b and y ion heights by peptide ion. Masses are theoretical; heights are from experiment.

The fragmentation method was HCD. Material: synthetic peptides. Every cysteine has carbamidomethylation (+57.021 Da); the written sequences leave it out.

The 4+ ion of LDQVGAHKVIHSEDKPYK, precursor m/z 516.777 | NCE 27
(147.113 81) <y1+>
(229.118 165) <b2+>
(357.177 62) <b3+>
(407.229 39) <y3+>
(433.716 20) <y7++>
(502.246 25) <y8++>
(510.595 35) <b14+++>
(535.324 38) <y4+>
(536.955 186) <y14+++>
(569.977 155) <y15+++>
(608.322 35) <y10++>
(612.664 296) <y16+++>
(639.999 49) <b17+++>
(651.006 1000) <y17+++>
(672.370 42) <y11++>
(740.899 29) <y12++>
(776.418 27) <y13++>
(804.928 178) <y14++>
(854.462 78) <y15++>
(866.425 58) <y7+>

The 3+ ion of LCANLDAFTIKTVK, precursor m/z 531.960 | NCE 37
(147.113 446) <y1+>
(246.181 221) <y2+>
(274.122 596) <b2+>
(345.159 130) <b3+>
(345.231 142) <y6++>
(347.229 512) <y3+>
(418.766 183) <y7++>
(454.284 56) <y8++>
(459.202 387) <b4+>
(475.324 819) <y4+>
(511.798 108) <y9++>
(568.340 133) <y10++>
(572.286 143) <b5+>
(588.408 380) <y5+>
(625.361 113) <y11++>
(660.880 53) <y12++>
(687.313 101) <b6+>
(689.456 1000) <y6+>
(740.895 34) <y13++>
(836.524 669) <y7+>
(907.561 640) <y8+>
(1022.588 904) <y9+>
(1135.672 270) <y10+>
(1249.715 138) <y11+>

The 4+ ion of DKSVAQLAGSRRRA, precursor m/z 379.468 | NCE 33
(244.129 161) <b2+>
(246.156 31) <y2+>
(258.488 32) <y7+++>
(296.182 70) <y8+++>
(315.166 52) <b6++>
(331.161 77) <b3+>
(338.869 41) <y9+++>
(351.710 193) <y6++>
(362.548 153) <y10+++>
(387.228 727) <y7++>
(395.571 162) <y11+++>
(402.257 31) <y3+>
(424.581 358) <y12+++>
(430.230 188) <b4+>
(443.770 666) <y8++>
(501.267 132) <b5+>
(507.799 453) <y9++>
(543.318 1000) <y10++>
(592.852 63) <y11++>
(629.325 57) <b6+>
(636.368 28) <y12++>

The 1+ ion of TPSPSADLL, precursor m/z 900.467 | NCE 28
(199.108 110) <b2+>
(245.186 15) <y2+>
(286.140 67) <b3+>
(360.213 4) <y3+>
(383.193 29) <b4+>
(431.250 16) <y4+>
(470.225 103) <b5+>
(518.282 6) <y5+>
(541.262 165) <b6+>
(615.335 1000) <y6+>
(656.289 522) <b7+>
(702.367 230) <y7+>
(769.373 362) <b8+>
(799.420 157) <y8+>

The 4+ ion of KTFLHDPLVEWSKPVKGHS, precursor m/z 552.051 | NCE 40
(106.050 140) <y1+>
(230.150 58) <b2+>
(243.109 346) <y2+>
(300.130 385) <y3+>
(312.677 262) <y6++>
(314.184 130) <b5++>
(371.698 268) <b6++>
(376.724 38) <y7++>
(377.218 42) <b3+>
(420.224 76) <b7++>
(428.225 431) <y4+>
(476.766 128) <b8++>
(488.605 29) <y13+++>
(490.302 164) <b4+>
(526.300 94) <b9++>
(527.294 150) <y5+>
(560.303 25) <b14+++>
(572.634 22) <y15+++>
(577.801 93) <y10++>
(590.822 34) <b10++>
(610.328 37) <y16+++>
(624.346 1000) <y6+>
(683.878 69) <y12++>
(727.377 20) <b12++>
(732.404 126) <y13++>
(742.388 189) <b6+>
(752.441 93) <y7+>
(789.917 19) <y14++>
(839.473 174) <y8+>
(858.447 21) <y15++>
(952.525 50) <b8+>
(953.533 18) <b16++>
(1025.553 111) <y9+>
(1051.594 24) <b9+>
(1154.595 59) <y10+>
(1180.636 44) <b10+>
(1253.664 25) <y11+>

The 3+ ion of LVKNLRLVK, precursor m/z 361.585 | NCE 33
(147.113 218) <y1+>
(213.160 54) <b2+>
(246.181 41) <y2+>
(314.729 11) <y5++>
(359.265 24) <y3+>
(362.745 96) <b6++>
(371.750 82) <y6++>
(419.287 18) <b7++>
(435.798 326) <y7++>
(485.332 94) <y8++>
(515.366 66) <y4+>
(568.382 75) <b5+>
(628.450 204) <y5+>
(724.483 257) <b6+>
(742.493 1000) <y6+>
(870.588 90) <y7+>

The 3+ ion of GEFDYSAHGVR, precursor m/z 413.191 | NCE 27
(175.119 112) <y1+>
(187.071 551) <b2+>
(234.638 181) <y4++>
(270.156 115) <y5++>
(274.187 34) <y2+>
(313.672 398) <y6++>
(331.209 395) <y3+>
(334.140 15) <b3+>
(395.204 1000) <y7++>
(452.717 859) <y8++>
(468.268 445) <y4+>
(526.251 906) <y9++>
(539.305 373) <y5+>
(626.337 710) <y6+>
(789.400 380) <y7+>
(904.427 192) <y8+>

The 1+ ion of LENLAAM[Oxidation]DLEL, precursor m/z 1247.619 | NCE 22
(243.134 6) <b2+>
(357.177 15) <b3+>
(470.261 27) <b4+>
(489.255 13) <y4+>
(541.298 85) <b5+>
(612.335 132) <b6+>
(636.291 171) <y5+>
(707.328 322) <y6+>
(759.371 228) <b7+>
(778.365 136) <y7+>
(874.398 392) <b8+>
(891.449 69) <y8+>
(987.482 701) <b9+>
(1005.492 129) <y9+>
(1116.524 1000) <b10+>
(1134.535 13) <y10+>

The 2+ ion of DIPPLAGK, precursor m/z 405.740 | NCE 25
(147.113 10) <y1+>
(204.134 4) <y2+>
(229.118 119) <b2+>
(243.158 23) <y5++>
(275.171 16) <y3+>
(291.684 1000) <y6++>
(326.171 3) <b3+>
(388.255 12) <y4+>
(423.224 2) <b4+>
(485.308 160) <y5+>
(582.361 975) <y6+>